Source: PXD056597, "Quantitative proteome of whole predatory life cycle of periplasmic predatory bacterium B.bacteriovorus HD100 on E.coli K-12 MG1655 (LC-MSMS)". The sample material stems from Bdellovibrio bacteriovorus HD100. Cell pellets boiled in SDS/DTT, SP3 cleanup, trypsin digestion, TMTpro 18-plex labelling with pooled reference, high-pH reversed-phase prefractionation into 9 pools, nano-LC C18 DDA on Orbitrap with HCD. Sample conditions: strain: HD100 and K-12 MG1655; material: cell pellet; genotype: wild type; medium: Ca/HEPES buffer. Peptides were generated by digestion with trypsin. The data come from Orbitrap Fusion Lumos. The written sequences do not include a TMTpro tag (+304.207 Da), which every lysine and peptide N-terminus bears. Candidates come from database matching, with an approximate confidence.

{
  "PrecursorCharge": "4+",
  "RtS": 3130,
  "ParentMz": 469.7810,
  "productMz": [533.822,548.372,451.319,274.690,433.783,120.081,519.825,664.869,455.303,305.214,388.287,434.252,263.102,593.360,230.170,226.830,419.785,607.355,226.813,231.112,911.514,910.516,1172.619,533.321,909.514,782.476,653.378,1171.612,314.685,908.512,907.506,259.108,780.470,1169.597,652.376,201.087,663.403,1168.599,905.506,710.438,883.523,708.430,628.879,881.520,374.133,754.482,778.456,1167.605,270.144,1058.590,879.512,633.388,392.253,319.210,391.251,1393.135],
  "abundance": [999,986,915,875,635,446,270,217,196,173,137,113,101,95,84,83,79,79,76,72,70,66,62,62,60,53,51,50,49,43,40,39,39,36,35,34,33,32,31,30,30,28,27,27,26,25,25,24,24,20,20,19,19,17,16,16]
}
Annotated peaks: {"120.081": "Imm-F", "201.087": "int(AE)", "263.102": "int(FD)", "274.690": "y2++", "305.214": "tag ion", "433.783": "b2++", "434.252": "b1+", "451.319": "y1+", "533.822": "b4++", "548.372": "y2+", "607.355": "b5++", "633.388": "int(KAE)", "663.403": "y3+", "664.869": "b6++"}
Best candidate: EKAEFDPK
Conf.: high
Modified residues: only the fixed ones
Theoretical neutral mass: 1875.0923 Da
Bond coverage: 6 of 7
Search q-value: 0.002
From protein: Trigger factor (tig, Q6MH01)
Organism: Bdellovibrio bacteriovorus
Measured neutral mass: 1875.095 Da